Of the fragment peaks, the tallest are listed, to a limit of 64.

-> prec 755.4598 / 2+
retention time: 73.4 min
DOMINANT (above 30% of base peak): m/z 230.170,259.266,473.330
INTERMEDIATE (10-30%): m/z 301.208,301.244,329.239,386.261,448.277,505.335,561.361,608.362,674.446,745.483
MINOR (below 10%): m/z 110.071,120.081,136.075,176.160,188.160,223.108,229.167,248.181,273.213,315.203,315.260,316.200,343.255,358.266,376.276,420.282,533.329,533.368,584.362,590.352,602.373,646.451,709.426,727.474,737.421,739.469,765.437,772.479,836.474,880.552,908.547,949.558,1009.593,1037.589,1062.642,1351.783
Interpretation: [+229.1629]-AFIIAYEPK[+229.1629]
Posterior probability: 0.99
Also possible: none
Monoisotopic mass: 1508.9008 Da | Mass error: +2.8 ppm | Intensity explained: 52% | Bond coverage: 8 of 8 | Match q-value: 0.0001 | Observed mass: 1508.905 Da | Order not shown by the fragments: none
Fragment matches: 376.276: y1 +K[+229.1629], 473.330: y2 +P, 602.373: y3 +E, 765.437: y4 +Y, 836.474: y5 +A, 949.558: y6 +I, 1062.642: y7 +I, 301.208: b1 +[+229.1629]-A, 448.277: b2 +F, 561.361: b3 +I, 674.446: b4 +I, 745.483: b5 +A, 908.547: b6 +Y, 1037.589: b7 +E, 358.266: y1-H2O, 584.362: y3-H2O, 727.474: b5-H2O, 273.213: a1, 420.282: a2, 533.368: a3, 646.451: a4, 880.552: a6, 1009.593: a7, 120.081: F immonium, 136.075: Y immonium, 230.170: tag ion

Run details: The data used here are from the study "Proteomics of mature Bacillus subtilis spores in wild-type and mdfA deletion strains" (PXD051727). Organism(s): Bacillus subtilis PY79. The sample was digested using trypsin. The mass spectrometer used for acquisition was Orbitrap Fusion.